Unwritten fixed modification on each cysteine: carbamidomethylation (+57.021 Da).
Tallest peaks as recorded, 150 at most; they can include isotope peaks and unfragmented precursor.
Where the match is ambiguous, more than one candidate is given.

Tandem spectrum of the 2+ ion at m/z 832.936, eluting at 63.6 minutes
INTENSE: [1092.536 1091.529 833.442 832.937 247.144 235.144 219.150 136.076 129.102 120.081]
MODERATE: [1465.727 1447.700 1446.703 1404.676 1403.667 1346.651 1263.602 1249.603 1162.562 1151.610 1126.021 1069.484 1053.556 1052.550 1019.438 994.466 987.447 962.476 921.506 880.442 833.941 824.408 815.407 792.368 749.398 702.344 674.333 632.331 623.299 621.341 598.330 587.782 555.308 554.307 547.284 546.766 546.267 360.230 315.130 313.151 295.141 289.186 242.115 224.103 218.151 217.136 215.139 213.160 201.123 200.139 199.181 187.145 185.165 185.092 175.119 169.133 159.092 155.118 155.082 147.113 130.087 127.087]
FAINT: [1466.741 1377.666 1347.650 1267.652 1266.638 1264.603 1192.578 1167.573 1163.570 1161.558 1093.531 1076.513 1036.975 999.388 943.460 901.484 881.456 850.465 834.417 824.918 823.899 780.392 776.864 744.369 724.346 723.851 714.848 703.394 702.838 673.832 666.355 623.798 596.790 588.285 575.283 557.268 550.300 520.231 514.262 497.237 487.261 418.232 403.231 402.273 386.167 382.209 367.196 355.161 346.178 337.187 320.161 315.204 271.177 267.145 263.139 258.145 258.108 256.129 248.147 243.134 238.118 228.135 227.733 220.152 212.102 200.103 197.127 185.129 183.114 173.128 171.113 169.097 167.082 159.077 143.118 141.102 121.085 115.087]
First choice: KAAQDVMAFETALAAK
Estimated probability: 0.99
Molecular formula: C73H121N19O23S | Share of listed intensity explained: 49% | Bonds covered: 14 of 15 | Source protein: Peptidase, M13 (Neprilysin) family (MXAN_3160, Q1D7L0) | Residues: 246-261
What each peak is: 120.08 F immonium; 121.09 F immonium isotope; 129.10 y1-18; 130.09 y1-17; 147.11 y1; 183.11 b2-17; 200.14 b2; 201.12 y2-17; 218.15 y2; 271.18 b3; 289.19 y3; 315.13 int. AQD; 382.21 b4-17; 386.17 int. AAQD; 402.27 y4; 497.24 b5-17; 514.26 b5; 546.27 b10(2+); 546.77 b10(2+) isotope; 587.78 b11-18(2+); 588.29 b11-18(2+) isotope; 596.79 b11(2+); 623.30 b12-18(2+); 623.80 b12-18(2+) isotope; 703.39 y7; 744.37 b7; 815.41 b8; 832.94 parent(2+); 833.44 parent(2+) isotope; 833.94 parent(2+) 2nd isotope; 850.47 y8; 921.51 y9; 962.48 b9; 1052.55 y10; 1053.56 y10 isotope; 1091.53 b10; 1092.54 b10 isotope; 1093.53 b10 2nd isotope; 1151.61 y11; 1192.58 b11; 1249.60 y12-17; 1263.60 b12; 1264.60 b12 isotope; 1266.64 y12; 1267.65 y12 isotope; 1377.67 y13-17; 1465.73 y14; 1466.74 y14 isotope
Further peaks fit a co-eluting peptide: YVGPSAPNMQAFVER/2 at m/z 833.41, with 175.12 y1; 263.14 b2; 320.16 b3; 403.23 y3; 550.30 y4; 575.28 b6; 749.40 y6; 1162.56 y10; 1346.65 y12; 1403.67 y13

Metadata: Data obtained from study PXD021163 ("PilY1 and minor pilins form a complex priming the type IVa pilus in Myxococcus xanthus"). Organism(s): Myxococcus xanthus DK 1622. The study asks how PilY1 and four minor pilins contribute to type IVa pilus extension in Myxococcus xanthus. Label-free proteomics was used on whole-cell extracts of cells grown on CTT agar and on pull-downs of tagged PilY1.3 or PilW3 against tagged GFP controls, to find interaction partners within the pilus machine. Experimental condition: strain: DK1622 derivative. Cleaved with trypsin. The data come from Q Exactive.